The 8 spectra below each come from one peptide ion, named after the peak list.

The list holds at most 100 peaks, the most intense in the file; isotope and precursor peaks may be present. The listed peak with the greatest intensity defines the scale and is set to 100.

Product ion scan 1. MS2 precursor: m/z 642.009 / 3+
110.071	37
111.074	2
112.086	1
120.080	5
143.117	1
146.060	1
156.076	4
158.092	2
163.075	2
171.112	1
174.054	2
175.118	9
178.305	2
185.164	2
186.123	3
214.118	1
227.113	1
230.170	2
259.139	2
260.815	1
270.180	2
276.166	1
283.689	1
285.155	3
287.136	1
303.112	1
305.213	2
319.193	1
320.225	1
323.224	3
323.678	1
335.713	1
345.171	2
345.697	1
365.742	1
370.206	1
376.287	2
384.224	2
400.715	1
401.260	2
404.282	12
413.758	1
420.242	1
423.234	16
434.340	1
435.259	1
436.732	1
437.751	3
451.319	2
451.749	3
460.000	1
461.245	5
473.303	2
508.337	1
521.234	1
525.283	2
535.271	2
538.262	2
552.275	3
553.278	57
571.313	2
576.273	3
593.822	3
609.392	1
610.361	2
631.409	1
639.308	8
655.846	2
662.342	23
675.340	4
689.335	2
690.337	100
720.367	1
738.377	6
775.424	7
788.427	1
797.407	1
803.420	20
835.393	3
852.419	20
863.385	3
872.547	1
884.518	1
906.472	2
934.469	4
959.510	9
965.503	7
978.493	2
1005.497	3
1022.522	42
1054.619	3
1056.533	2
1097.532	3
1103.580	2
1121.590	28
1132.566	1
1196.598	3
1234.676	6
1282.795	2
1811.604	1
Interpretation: [+304.2071]-VC[+45.9877]HLVGINVTDFTR
ID confidence: 90%
Protein match: Myosin-11 (Myh11, O08638)
Annotated peaks: b3 690.337, b2 553.278, y9 1022.522, imm H 110.071, y10 1121.590, a3 662.342, b4 803.420, y7 852.419, y3 423.234, b1 404.282, b6 959.510, y1 175.118, y5 639.308, y8 965.503, a4 775.424, y6 738.377, y11 1234.676, imm F 120.080, b5²⁺ 451.749, b8²⁺ 593.822, y7-NH3 835.393, int GIN 285.155, y9-NH3 1005.497, int NV-CO 186.123, y4 538.262, tag ion 305.213, a2 525.283, a1 376.287, y10-H2O 1103.580, y2-NH3 259.139, int LVG 270.180, y1-NH3 158.092, int VGIN 384.224, imm H iso1 111.074, b2-H2O 535.271, y6-H2O 720.367, y4-NH3 521.234, int GI-CO 143.117, int NV 214.118, y2 276.166, imm R-NH3 112.086, int GI 171.112

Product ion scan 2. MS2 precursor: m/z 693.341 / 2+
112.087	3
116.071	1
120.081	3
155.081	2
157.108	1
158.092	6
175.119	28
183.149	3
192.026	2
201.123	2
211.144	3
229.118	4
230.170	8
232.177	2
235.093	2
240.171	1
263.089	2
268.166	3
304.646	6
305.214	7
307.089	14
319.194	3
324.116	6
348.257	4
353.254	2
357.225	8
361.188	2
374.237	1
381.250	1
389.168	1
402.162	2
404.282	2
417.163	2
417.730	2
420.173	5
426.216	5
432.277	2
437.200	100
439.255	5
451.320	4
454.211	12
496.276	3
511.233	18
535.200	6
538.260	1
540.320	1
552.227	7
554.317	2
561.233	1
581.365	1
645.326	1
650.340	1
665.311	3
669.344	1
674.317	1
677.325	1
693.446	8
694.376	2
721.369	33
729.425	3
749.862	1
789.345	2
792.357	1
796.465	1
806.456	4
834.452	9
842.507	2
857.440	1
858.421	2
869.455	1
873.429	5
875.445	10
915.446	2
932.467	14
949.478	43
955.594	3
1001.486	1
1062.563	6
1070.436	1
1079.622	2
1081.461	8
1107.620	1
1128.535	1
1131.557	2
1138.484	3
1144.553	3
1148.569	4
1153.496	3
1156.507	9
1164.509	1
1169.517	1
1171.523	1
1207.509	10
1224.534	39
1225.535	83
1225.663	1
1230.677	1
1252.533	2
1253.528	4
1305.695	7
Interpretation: [+304.2071]-C[+45.9877]GPLIDLC[+45.9877]R
ID confidence: 90%
Protein match: Threonine--tRNA ligase 1, cytoplasmic (Tars1, Q9D0R2)
Annotated peaks: y3 437.200, b6 949.478, b4 721.369, y1 175.119, b2 511.233, y8 932.467, y2-NH3 307.089, b1 454.211, y7 875.445, b5 834.452, y4 552.227, tag ion 305.214, y4-NH3 535.200, y1-NH3 158.092, b7 1062.563, y2 324.116, y3-NH3 420.173, int PLID 439.255, a1 426.216, a5 806.456, int ID 229.118, int PL 211.144, int GPL 268.166, y5 665.311, int PL-CO 183.149, imm R-NH3 112.087, y8-NH3 915.446, int LC[+45.9877]-CO 235.093, int LC[+45.9877] 263.089, int GP 155.081, int ID-CO 201.123, y7-NH3 858.421, int GPLI 381.250, y7-H2O 857.440, y1-H2O 157.108

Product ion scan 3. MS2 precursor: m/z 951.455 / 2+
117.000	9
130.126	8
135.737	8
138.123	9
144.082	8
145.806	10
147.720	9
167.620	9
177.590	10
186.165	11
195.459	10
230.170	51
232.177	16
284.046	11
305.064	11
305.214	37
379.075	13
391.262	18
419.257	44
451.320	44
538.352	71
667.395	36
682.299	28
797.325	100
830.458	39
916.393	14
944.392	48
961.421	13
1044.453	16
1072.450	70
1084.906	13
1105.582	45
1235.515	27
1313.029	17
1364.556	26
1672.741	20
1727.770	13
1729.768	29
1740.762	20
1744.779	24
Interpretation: [+304.2071]-NC[+45.9877]NDFQYESK[+304.2071]
ID confidence: 90%
Protein match: 14-3-3 protein eta (Ywhah, P68510)
Annotated peaks: b4 797.325, y2 538.352, b6 1072.450, b5 944.392, y6 1105.582, b1 419.257, y1 451.320, y4 830.458, tag ion 305.214, y3 667.395, b3 682.299, b7 1235.515, b8 1364.556, a1 391.262, a6 1044.453, a5 916.393, int C[+45.9877]ND 379.075

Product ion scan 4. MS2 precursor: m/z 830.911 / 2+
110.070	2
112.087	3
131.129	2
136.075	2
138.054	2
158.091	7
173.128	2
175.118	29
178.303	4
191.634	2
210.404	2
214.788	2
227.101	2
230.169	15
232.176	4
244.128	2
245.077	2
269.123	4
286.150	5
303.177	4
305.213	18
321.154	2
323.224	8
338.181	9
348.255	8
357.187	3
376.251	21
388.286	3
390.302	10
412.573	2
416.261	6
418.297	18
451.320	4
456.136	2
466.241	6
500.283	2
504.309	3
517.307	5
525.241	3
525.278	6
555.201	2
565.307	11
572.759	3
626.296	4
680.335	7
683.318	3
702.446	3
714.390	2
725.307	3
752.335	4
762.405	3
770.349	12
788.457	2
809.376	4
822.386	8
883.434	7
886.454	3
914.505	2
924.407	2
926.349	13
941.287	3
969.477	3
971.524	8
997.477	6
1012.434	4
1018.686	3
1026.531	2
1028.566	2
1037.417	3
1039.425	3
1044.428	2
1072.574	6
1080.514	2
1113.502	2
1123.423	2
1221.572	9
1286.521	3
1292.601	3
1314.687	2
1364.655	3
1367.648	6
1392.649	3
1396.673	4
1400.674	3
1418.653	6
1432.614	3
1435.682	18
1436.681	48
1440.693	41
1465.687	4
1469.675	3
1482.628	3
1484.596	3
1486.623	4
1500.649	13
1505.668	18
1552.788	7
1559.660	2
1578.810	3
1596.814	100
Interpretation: [+304.2071]-AC[+45.9877]TGSLNM[+15.9949]TLQR
ID confidence: 90%
Protein match: PDZ and LIM domain protein 5 (Pdlim5, Q8CI51)
Annotated peaks: y1 175.118, b1 376.251, tag ion 305.213, b5 770.349, y11-CH4SO 1221.572, precursor-NH3²⁺ 822.386, a1 348.255, y9-CH4SO 971.524, b6 883.434, y1-NH3 158.091, y3 416.261, b7 997.477, y10-CH4SO 1072.574, y4 517.307, y2-NH3 286.150, y2 303.177, b3 626.296, b5-H2O 752.335, b11-NH3 1469.675, a7 969.477, b4 683.318, b2 525.241, imm R-NH3 112.087, y6-CH4SO 714.390, y8-CH4SO 914.505, b8-CH4SO 1080.514, y4-NH3 500.283

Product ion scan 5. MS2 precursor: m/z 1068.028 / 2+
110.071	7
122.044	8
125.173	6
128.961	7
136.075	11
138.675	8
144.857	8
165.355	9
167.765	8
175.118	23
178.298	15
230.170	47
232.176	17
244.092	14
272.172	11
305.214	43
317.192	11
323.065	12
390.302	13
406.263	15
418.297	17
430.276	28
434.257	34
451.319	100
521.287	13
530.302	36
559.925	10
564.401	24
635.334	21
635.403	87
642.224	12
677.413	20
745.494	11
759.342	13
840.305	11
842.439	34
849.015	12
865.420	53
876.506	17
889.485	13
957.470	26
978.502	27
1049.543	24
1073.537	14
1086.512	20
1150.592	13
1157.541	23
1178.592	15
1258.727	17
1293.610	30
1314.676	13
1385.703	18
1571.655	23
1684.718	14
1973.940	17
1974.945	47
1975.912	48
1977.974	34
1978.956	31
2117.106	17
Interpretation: [+304.2071]-ESNTELAEDC[+45.9877]EIK[+304.2071]
ID confidence: 90%
Protein match: Kininogen-1 (Kng1, O08677)
Annotated peaks: y1 451.319, b5 865.420, tag ion 305.214, b1 434.257, y4 842.439, b9 1293.610, b6 978.502, y5 957.470, y2 564.401, b7 1049.543, b11 1571.655, y7 1157.541, b3 635.334, y6 1086.512, b8 1178.592, a1 406.263, b12 1684.718, a8 1150.592, b2 521.287

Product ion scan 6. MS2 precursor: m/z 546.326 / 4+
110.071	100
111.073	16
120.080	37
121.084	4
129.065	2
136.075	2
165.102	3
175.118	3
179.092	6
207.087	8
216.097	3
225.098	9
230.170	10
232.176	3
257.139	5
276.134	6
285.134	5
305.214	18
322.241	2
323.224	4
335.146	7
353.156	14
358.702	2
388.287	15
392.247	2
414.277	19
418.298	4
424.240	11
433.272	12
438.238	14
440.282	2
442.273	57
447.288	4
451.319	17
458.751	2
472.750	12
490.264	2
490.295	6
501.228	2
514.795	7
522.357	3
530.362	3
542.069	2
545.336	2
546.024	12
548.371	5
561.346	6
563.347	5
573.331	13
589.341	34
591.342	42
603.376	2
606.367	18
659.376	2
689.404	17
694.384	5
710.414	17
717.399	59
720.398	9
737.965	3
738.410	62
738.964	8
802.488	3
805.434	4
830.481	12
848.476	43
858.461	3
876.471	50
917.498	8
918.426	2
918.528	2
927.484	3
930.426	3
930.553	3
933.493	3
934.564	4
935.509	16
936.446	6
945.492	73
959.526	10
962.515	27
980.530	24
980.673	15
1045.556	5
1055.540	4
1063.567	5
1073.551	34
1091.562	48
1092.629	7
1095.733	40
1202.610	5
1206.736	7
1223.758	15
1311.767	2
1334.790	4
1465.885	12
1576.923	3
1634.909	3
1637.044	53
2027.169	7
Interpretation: (tmtpro)-HFQLEQDK(tmtpro)PK(tmtpro)
ID confidence: 99%
Monoisotopic mass: 2181.2728 Da; Backbone bonds with an ion: 8 of 9; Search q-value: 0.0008; Protein match: Fatty acid synthase (Fasn, P19096)
Annotated peaks: imm H 110.071, b3 717.399, b1 442.273, imm F 120.080, b2 589.341, a1 414.277, tag ion 305.214, y1 451.319, a3 689.404, imm H iso1 111.073, y5 1223.758, y3 980.673, y7 1465.885, b4 830.481, b5 959.526, y5-NH3 1206.736, a2 561.346, y2 548.371, b7 1202.610, imm F iso1 121.084, int EQDK(tmtpro) 805.434, y6-H2O 1334.790, a4 802.488, b8 1634.909, y2-H2O 530.362, y8-NH3 1576.923, precursor-NH3⁴⁺ 542.069, y5-H2O²⁺ 603.376

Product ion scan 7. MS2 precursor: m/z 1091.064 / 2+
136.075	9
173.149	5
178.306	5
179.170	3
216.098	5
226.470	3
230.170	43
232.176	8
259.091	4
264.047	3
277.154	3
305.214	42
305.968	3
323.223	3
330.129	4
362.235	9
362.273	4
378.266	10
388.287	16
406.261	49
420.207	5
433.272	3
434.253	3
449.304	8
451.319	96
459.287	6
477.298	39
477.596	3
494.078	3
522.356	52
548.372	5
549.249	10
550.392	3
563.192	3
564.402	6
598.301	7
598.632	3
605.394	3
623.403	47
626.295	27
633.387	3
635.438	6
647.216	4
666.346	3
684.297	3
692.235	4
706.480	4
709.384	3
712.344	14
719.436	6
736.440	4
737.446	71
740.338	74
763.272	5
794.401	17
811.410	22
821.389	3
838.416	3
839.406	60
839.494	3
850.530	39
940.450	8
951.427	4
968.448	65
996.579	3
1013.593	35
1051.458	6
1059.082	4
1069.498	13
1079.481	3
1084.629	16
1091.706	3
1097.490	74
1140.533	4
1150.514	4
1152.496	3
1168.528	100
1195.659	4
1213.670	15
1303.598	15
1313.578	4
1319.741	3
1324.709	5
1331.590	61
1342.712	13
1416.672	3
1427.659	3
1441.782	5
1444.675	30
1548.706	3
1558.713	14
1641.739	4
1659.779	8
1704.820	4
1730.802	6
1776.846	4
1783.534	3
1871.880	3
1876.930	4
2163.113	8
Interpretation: [+304.2071]-TAC[+45.9877]NVEEAYINTAK[+304.2071]
ID confidence: 90%
Protein match: Ras-related protein Rab-2B (Rab2b, P59279)
Annotated peaks: b8 1168.528, y1 451.319, b4 740.338, b7 1097.490, y4 737.446, b6 968.448, b9 1331.590, b5 839.406, y2 522.356, b1 406.261, y3 623.403, tag ion 305.214, b2 477.298, y5 850.530, y6 1013.593, b10 1444.675, b3 626.295, a5 811.410, y7 1084.629, y8 1213.670, a9 1303.598, b11 1558.713, a4 712.344, y9 1342.712, a7 1069.498, a1 378.266, imm Y 136.075, a6 940.450, a2 449.304, b12 1659.779, a3 598.301, b13 1730.802, b2-H2O 459.287, y4-H2O 719.436, y10 1441.782, y9-H2O 1324.709, int NT 216.098, a8 1140.533, y12 1704.820, b8-H2O 1150.514, int EEA 330.129, b9-H2O 1313.578, y8-H2O 1195.659, int EE 259.091, b6-NH3 951.427, b5-H2O 821.389, b10-NH3 1427.659, y3-H2O 605.394, int YI 277.154, b7-H2O 1079.481, a10 1416.672, int C[+45.9877]N 264.047

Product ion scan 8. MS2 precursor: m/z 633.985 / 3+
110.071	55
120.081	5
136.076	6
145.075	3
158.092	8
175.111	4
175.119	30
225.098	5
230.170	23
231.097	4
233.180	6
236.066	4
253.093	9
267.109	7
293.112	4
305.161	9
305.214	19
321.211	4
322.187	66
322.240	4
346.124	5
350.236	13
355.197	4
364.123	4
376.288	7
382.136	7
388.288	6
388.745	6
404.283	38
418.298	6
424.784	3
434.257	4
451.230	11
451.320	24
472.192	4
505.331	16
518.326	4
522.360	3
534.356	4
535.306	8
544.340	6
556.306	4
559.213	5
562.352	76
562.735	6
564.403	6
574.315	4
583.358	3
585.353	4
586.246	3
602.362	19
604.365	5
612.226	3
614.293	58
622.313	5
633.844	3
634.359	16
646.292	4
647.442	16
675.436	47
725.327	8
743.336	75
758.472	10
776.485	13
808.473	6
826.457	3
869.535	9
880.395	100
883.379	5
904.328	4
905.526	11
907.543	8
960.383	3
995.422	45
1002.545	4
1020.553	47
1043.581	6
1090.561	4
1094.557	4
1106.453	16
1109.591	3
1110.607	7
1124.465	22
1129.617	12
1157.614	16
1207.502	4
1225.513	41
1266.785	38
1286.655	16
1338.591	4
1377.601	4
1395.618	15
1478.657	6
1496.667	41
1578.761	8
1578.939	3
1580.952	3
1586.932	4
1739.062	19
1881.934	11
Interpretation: (tmtpro)-VTGLTEDHEYEFR
ID confidence: 99%
Monoisotopic mass: 1898.9335 Da; Backbone bonds with an ion: 12 of 12; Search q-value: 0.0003; Protein match: Titin (Ttn, A2ASS6)
Annotated peaks: y6 880.395, b3 562.352, y5 743.336, y2 322.187, y4 614.293, imm H 110.071, b7 1020.553, b4 675.436, y7 995.422, y12 1496.667, y9 1225.513, b1 404.283, y1 175.119, y8 1124.465, tag ion 305.214, a4 647.442, b9 1286.655, b2 505.331, b8 1157.614, y8-H2O 1106.453, y11 1395.618, b5 776.485, a8 1129.617, y3 451.230, b6 905.526, b5-H2O 758.472, int DH 253.093, y2-NH3 305.161, b11 1578.761, y1-NH3 158.092, y5-H2O 725.327, int EDH 382.136, int HE 267.109, a1 376.288, y12-H2O 1478.657, b3-H2O 544.340, y8²⁺ 562.735, imm Y 136.076, int HEYE 559.213, int TED 346.124, int DH-CO 225.098, imm F 120.081, y9-H2O 1207.502, int TE 231.097, int EDH-H2O 364.123, y10 1338.591, b7-H2O 1002.545, a3 534.356, y11-H2O 1377.601, int EY 293.112

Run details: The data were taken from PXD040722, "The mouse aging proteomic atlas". Sampled organism(s): Mus musculus. Proteins were cut into peptides with trypsin. The experiment used Orbitrap Fusion Lumos as its mass spectrometer.